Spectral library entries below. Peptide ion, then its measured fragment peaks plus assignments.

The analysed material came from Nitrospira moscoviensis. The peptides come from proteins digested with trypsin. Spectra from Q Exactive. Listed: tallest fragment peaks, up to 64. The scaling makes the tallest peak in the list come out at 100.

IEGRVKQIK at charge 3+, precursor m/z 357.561
84.045=5 "immonium E-H2O" | 84.082=25 "immonium K-NH3" | 86.097=100 "immonium L/I" | 101.072=5 "immonium Q"
101.108=1 "immonium K" | 102.056=3 "immonium E" | 110.072=2 | 112.088=1 "immonium R-NH3"
115.087=1 | 129.103=31 "y1-H2O" | 130.087=15 "y1-NH3" | 147.113=18 "y1"
155.082=1 | 195.113=1 | 197.128=2 | 214.154=1
215.139=5 "a2" | 242.187=1 "y2-H2O" | 243.134=1 "b2" | 260.197=4 "y2"
261.124=2 | 276.177=1 | 285.181=1 | 327.725=2
340.696=4 | 343.174=2 "int EGR" | 349.701=3 | 371.221=2
383.242=1 | 383.733=1 | 392.246=4 | 397.239=1 "b7-H2O^2"
399.210=2 | 405.769=1 | 406.247=1 "b7^2" | 414.775=8 "y7^2"
441.293=2 "int GRVK" | 459.265=1 | 461.777=1 | 470.291=4 "y8-H2O^2"
479.297=14 "y8^2" | 552.326=2 | 554.344=1 | 569.354=2
570.338=6 | 654.445=2 | 670.404=1 | 680.385=3
681.376=1 | 682.426=1 | 698.397=6 | 783.485=5 "a7"
811.480=4 "b7" | 829.490=2
Assignment confidence: 0.90

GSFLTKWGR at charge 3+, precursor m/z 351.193
74.061=3 "immonium T" | 84.045=2 | 84.082=7 "immonium K-NH3" | 85.029=21
86.097=18 "immonium L/I" | 87.045=4 | 89.061=2 | 91.040=2
95.086=2 | 97.029=3 | 97.066=3 | 99.045=3
99.056=6 | 101.060=5 | 104.054=2 | 109.029=2
109.065=100 | 110.061=2 | 111.081=2 | 117.066=4 "a2"
120.081=27 "immonium F" | 122.097=2 | 123.081=8 | 123.117=2
124.076=2 | 124.112=2 | 127.039=6 | 127.076=2
129.103=12 | 130.087=2 | 136.076=2 | 137.060=2
139.076=2 | 143.095=2 | 145.050=5 | 145.061=3 "b2"
152.071=4 | 159.092=2 "immonium W" | 166.086=3 | 169.098=6
169.134=2 | 175.120=5 "y1" | 181.086=2 | 183.102=2
194.116=3 | 201.124=2 | 202.108=4 | 206.117=3
207.114=5 | 232.141=4 "y2" | 233.165=4 | 243.147=2
252.125=2 | 261.161=2 | 269.033=4 | 287.042=2
293.045=3 | 305.223=2 | 324.182=2 "y5^2" | 333.182=2
334.212=3 | 418.221=11 "y3" | 546.314=4 "y4" | 647.363=8 "y5"
Assignment confidence: 0.90